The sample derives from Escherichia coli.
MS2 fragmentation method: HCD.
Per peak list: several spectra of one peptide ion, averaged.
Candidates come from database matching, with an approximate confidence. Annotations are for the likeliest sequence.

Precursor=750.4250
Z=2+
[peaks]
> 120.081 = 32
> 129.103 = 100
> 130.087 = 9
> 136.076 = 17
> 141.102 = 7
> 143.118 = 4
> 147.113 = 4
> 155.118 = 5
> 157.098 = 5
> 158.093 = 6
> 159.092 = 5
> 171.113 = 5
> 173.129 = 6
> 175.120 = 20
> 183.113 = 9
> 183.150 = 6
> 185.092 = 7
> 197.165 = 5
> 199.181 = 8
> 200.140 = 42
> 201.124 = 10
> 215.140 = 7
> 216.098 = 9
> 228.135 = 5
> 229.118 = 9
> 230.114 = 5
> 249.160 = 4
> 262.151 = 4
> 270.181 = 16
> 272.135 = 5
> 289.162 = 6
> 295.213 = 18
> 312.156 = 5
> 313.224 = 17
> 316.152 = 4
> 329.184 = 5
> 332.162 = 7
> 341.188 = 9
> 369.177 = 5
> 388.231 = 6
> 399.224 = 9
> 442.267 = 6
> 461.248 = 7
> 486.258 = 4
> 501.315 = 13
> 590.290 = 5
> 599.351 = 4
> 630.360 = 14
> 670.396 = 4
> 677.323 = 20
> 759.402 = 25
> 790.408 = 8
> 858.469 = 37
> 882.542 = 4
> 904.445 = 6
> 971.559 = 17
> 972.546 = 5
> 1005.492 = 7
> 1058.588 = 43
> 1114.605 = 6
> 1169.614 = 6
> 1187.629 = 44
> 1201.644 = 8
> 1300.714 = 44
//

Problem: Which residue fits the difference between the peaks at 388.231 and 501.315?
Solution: The residue matching the gap of 113.084 is leucine or isoleucine (L/I), residue mass 113.084.

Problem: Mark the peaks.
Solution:
- 175.12: y1
- 289.16: y2
- 388.23: y3
- 501.32: y4
- 630.36: y5
- 759.40: y6
- 858.47: y7
- 971.56: y8
- 1058.59: y9
- 1187.63: y10
- 1300.71: y11
- 200.14: b2
- 313.22: b3
- 442.27: b4
- 158.09: y1-NH3
- 272.14: y2-NH3
- 1169.61: y10-H2O
- 183.11: b2-NH3
- 295.21: b3-H2O
- 173.13: internal-SL-CO
- 201.12: internal-SL
- 229.12: internal-VE
- 972.55: y8 iso1

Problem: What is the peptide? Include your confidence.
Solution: AKLESLVED(+14.02)LVNR
Conf.: 98%

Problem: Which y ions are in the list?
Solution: y1, y2, y3, y4, y5, y6, y7, y8, y9, y10 and y11.

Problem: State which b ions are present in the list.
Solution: b2, b3 and b4.